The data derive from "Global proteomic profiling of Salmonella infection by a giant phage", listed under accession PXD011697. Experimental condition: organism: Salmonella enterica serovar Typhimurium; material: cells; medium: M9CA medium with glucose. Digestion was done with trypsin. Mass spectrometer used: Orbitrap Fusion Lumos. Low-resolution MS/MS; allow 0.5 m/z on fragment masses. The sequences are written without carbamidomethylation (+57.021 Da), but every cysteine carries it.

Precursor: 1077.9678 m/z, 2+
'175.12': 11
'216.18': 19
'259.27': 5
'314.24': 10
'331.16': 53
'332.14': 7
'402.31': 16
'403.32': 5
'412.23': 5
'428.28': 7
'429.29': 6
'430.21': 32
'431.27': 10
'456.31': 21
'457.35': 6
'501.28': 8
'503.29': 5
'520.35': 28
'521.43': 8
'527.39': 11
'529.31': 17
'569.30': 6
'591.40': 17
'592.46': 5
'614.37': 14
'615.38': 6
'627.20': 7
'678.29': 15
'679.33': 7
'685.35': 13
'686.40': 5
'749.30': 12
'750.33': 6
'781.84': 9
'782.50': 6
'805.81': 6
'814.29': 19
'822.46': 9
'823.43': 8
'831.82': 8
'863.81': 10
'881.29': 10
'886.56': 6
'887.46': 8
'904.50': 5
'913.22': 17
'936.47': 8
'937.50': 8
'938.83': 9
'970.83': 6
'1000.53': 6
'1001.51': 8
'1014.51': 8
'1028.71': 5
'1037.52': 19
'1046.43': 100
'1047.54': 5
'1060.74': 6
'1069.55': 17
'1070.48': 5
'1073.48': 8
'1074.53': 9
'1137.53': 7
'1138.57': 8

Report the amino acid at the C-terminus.
Arginine [R].

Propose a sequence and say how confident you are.
- SQDVVCVDDHNHASAPM[Oxidation]TR (0.99)

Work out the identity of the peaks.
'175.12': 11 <y(1)>
'216.18': 19 <b(2)>
'259.27': 5 <y(2)-NH3>
'314.24': 10 <b(3)-NH3>
'331.16': 53 <b(3)>
'332.14': 7 <unassigned>
'402.31': 16 <a(4)>
'403.32': 5 <unassigned>
'412.23': 5 <b(4)-H2O>
'428.28': 7 <unassigned>
'429.29': 6 <unassigned>
'430.21': 32 <b(4)>
'431.27': 10 <b(4) 13C>
'456.31': 21 <unassigned>
'457.35': 6 <unassigned>
'501.28': 8 <a(5)>
'503.29': 5 <y(4)-NH3>
'520.35': 28 <y(4)>
'521.43': 8 <y(4) 13C>
'527.39': 11 <unassigned>
'529.31': 17 <b(5)>
'569.30': 6 <unassigned>
'591.40': 17 <y(5)>
'592.46': 5 <y(5) 13C>
'614.37': 14 <unassigned>
'615.38': 6 <unassigned>
'627.20': 7 <unassigned>
'678.29': 15 <y(6)>
'679.33': 7 <y(6) 13C>
'685.35': 13 <unassigned>
'686.40': 5 <unassigned>
'749.30': 12 <y(7)>
'750.33': 6 <y(7) 13C>
'781.84': 9 <unassigned>
'782.50': 6 <unassigned>
'805.81': 6 <unassigned>
'814.29': 19 <unassigned>
'822.46': 9 <unassigned>
'823.43': 8 <unassigned>
'831.82': 8 <unassigned>
'863.81': 10 <unassigned>
'881.29': 10 <unassigned>
'886.56': 6 <unassigned>
'887.46': 8 <unassigned>
'904.50': 5 <unassigned>
'913.22': 17 <y(16)^2>
'936.47': 8 <unassigned>
'937.50': 8 <unassigned>
'938.83': 9 <unassigned>
'970.83': 6 <unassigned>
'1000.53': 6 <unassigned>
'1001.51': 8 <b(9)-NH3>
'1014.51': 8 <unassigned>
'1028.71': 5 <unassigned>
'1037.52': 19 <unassigned>
'1046.43': 100 <unassigned>
'1047.54': 5 <unassigned>
'1060.74': 6 <unassigned>
'1069.55': 17 <unassigned>
'1070.48': 5 <unassigned>
'1073.48': 8 <unassigned>
'1074.53': 9 <unassigned>
'1137.53': 7 <unassigned>
'1138.57': 8 <b(10)-NH3>

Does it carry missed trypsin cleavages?
Missed sites: 0.

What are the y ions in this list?
y1, y4, y5, y6, y7 and y16.